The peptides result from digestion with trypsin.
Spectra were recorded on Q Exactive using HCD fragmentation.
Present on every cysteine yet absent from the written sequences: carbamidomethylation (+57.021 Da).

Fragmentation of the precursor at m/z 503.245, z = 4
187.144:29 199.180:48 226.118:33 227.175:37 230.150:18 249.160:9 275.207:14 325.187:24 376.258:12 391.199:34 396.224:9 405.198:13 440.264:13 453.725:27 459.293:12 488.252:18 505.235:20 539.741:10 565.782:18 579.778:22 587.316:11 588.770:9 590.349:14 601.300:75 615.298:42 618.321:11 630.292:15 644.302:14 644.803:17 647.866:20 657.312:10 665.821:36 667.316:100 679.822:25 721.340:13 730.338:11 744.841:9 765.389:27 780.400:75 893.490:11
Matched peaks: -
Best candidate: no peptide assigned
Precursor neutral mass: 2008.951 Da